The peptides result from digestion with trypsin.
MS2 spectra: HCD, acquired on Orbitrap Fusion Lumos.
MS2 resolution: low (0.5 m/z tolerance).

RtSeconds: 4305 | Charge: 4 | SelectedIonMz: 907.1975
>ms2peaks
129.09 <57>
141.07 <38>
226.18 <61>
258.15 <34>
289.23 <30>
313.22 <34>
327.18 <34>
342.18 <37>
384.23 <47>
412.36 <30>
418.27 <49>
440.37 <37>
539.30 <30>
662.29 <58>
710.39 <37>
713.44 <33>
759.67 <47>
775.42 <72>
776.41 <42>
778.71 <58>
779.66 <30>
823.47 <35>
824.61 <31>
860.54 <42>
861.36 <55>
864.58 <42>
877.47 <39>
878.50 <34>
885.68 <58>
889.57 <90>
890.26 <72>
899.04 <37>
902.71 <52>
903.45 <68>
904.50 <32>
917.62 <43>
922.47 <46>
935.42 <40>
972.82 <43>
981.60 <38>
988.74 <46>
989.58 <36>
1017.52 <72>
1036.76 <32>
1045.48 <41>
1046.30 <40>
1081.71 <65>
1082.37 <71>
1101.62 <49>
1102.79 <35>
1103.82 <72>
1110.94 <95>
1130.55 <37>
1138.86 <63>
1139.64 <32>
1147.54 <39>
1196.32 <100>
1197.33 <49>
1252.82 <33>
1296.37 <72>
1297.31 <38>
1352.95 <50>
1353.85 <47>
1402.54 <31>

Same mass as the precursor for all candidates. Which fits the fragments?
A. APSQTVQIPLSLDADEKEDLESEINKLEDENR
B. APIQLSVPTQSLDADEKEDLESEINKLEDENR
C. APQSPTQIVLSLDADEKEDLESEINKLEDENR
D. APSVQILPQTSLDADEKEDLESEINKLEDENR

Candidate C. Ion matches (b and y): 20 for A, 17 for B, 26 for C and 17 for D.

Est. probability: 99%
Marked peaks:
1196.32,y20 2+
1017.52,y8
775.42,y6
1296.37,y22 2+
903.45,y7
1138.86,y19 2+
662.29,y5
902.71,precursor-H2O 4+
1352.95,y23 2+
418.27,y3
384.23,b4
759.67,y19 3+
922.47,b9
776.41,y6 isotope
1045.48,y17 2+
935.42,y24 3+
141.07,a2
710.39,b7
1130.55,y9
823.47,b8
1252.82,y21 2+
904.50,y7 isotope
1402.54,y24 2+
412.36,b8 2+
289.23,y2